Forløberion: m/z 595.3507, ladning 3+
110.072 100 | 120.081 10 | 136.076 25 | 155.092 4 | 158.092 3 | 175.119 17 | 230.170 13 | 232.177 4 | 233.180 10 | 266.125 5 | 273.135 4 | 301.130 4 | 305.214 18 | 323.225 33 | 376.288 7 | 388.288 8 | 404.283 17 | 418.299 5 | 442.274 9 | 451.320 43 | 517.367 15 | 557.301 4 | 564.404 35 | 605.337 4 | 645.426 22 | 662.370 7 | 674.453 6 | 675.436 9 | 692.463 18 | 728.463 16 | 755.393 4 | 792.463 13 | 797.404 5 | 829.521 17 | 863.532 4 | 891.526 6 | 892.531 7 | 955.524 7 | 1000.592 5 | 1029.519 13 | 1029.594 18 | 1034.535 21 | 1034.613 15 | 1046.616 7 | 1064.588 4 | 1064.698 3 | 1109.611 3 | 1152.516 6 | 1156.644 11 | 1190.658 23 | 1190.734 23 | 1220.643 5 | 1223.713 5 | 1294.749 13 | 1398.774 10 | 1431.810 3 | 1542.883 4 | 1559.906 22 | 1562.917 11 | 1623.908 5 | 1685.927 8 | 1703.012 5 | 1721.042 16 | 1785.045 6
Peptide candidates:
  [TMTpro]-VLQM[Oxidation]YHQLK[TMTpro] - 99%
Modifications: a TMTpro tag on the N-terminus, oxidation on M4 and a TMTpro tag on K9 | Chemical formula: C69[13C]14H136N16[15N]4O20S | Share of listed intensity explained: 52% | Backbone bonds with an ion: 8 of 8 | Source protein: glutathione transferase (LOC103063825, A0A9F3QTB2) | Residues: 219-227 | Protein's organism: Python bivittatus | Observed mass: 1783.030 Da
Fragment matches: 451.320 y1 +K[TMTpro], 564.404 y2 +L, 692.463 y3 +Q, 829.521 y4 +H, 404.283 b1 +[TMTpro]-V, 517.367 b2 +L, 645.426 b3 +Q, 792.463 b4 +M[Oxidation], 955.524 b5 +Y, 1220.643 b7 +HQ, 674.453 y3-H2O, 675.436 y3-NH3, 728.463 b4-CH4SO, 891.526 b5-CH4SO, 1156.644 b7-CH4SO, 376.288 a1, 266.125 internal-HQ, 273.135 internal-YH-CO, 301.130 internal-YH, 110.072 immonium H, 136.076 immonium Y, 305.214 whole tag, 892.531 b5-CH4SO M+1

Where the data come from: Taxon: Python bivittatus. The peptides come from proteins digested with trypsin. Which instrument? Q Exactive HF-X. Fragment m/z values are singly charged equivalents where a charge could be assigned, and as recorded otherwise.